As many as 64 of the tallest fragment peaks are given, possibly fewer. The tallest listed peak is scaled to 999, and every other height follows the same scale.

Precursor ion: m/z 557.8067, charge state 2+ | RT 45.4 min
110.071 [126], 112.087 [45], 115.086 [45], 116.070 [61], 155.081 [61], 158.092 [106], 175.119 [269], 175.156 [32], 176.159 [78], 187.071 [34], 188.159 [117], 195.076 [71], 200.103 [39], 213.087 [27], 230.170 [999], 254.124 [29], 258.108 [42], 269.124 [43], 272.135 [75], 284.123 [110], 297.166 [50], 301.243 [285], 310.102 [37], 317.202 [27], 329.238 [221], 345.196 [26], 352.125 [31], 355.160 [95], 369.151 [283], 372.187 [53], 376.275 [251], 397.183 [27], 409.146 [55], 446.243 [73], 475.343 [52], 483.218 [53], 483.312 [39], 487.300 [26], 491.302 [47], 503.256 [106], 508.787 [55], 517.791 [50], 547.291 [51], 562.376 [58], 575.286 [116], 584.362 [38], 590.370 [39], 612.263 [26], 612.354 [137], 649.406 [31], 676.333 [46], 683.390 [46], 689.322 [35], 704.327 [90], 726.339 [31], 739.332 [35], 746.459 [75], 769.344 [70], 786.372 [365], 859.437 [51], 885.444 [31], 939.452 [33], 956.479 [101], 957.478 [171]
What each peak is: y1 = 175.119; y4 = 503.256; y6 = 689.322; y7 = 786.372; b1 = 329.238; b3 = 483.312; b4 = 612.354; b5 = 683.390; y1-NH3 = 158.092; y7-NH3 = 769.344; a1 = 301.243; a4 = 584.362; internal-GEA = 258.108; internal-PGE = 284.123; internal-PGEA = 355.160; internal-PGEAQ = 483.218; internal-PGEAQE = 612.263; imm(R-NH3) = 112.087; intact tag = 230.170
Proposed sequence: (tmt)-VPGEAQER
Match probability: 99%
Mods: a TMT 6/10/11-plex tag on the N-terminus; Error: +0.6 ppm; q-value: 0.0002; Protein: Uncharacterized protein KIAA1671 (KIAA1671, Q9BY89); Residues: 1215-1222; Organism: Homo sapiens; Observed mass: 1113.599 Da; Residues the ladder does not order: Q6-E7

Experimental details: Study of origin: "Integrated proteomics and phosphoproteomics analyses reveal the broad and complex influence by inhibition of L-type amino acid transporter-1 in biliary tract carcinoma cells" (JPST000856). Source species: Homo sapiens. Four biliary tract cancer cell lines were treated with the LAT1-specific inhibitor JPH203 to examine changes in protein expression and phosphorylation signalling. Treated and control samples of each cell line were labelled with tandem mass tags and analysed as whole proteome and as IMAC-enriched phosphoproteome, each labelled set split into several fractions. The proteins underwent trypsin digestion. Spectra from Q Exactive.